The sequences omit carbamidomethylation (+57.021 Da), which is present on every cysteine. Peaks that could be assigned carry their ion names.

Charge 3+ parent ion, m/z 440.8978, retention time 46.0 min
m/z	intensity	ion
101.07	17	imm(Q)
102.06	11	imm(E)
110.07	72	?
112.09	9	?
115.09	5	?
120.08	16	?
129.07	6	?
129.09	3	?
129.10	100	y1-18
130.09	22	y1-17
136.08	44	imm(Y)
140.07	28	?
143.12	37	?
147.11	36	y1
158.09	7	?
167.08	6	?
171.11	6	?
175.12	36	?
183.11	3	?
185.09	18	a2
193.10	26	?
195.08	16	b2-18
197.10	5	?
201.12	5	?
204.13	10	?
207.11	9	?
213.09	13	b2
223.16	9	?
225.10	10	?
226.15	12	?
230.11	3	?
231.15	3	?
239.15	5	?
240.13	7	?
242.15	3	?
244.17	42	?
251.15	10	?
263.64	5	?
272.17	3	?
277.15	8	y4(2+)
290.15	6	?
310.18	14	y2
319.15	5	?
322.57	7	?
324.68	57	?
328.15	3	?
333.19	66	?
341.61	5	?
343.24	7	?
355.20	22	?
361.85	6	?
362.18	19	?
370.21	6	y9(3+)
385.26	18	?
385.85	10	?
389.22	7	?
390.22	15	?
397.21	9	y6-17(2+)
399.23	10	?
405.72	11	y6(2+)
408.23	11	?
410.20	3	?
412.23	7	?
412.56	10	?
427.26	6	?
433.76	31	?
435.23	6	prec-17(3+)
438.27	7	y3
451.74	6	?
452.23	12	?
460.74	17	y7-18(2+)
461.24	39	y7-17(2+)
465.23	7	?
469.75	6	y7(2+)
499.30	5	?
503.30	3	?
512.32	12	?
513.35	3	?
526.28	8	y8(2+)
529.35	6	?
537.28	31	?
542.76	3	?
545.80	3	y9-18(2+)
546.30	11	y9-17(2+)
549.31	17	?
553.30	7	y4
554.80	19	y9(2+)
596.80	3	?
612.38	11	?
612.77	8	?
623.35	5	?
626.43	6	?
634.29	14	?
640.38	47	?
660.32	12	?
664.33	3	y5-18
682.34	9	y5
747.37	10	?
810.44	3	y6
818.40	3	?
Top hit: (-17.03)-QTGIQKEDKYK, probability 0.99
Elemental formula: C58H93N15O20; Calculated mass: 1319.6721 Da; Source protein: Paired amphipathic helix protein Sin3a (SIN3A, Q96ST3); Precursor neutral mass: 1319.672 Da; Residues whose order the peaks leave open: Q1-T2

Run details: The sample analysed here came from Homo sapiens. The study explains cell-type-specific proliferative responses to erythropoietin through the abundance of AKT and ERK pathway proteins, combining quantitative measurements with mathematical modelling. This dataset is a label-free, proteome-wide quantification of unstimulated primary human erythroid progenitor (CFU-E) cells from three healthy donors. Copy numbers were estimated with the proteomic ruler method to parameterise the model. Recorded for this sample: strain: primary erythroid progenitor (CFU-E) cells; material: whole cell lysate; clinical group: healthy donor; treatment: unstimulated, growth factor deprived; method: label-free LC-MS/MS, Q Exactive. Protein cleavage by trypsin. MS2 fragmentation method: HCD.